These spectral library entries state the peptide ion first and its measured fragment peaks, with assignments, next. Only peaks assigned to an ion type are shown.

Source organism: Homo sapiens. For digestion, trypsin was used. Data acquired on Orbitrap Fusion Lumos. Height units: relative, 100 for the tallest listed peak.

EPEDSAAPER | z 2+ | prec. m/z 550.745
159.076 5 int SA
175.118 17 y1
199.108 7 a2
209.091 36 b2-H2O
227.066 7 int ED-H2O
227.101 5 b2
245.076 4 int ED
338.135 13 b3-H2O
384.188 4 y3-NH3
401.214 100 y3
453.161 23 b4-H2O
472.251 56 y4
486.222 8 y9++
540.194 15 b5-H2O
543.289 54 y5
630.321 42 y6
745.348 40 y7
856.380 10 y8-H2O
874.389 26 y8
Probability: 99%

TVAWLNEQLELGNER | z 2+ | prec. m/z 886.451
159.091 73 Imm-W
173.129 50 a2
175.119 49 y1
201.123 49 b2
588.299 33 y5
958.498 44 y8
1087.539 59 y9
1201.575 100 y10
1314.661 70 y11
Probability: 99%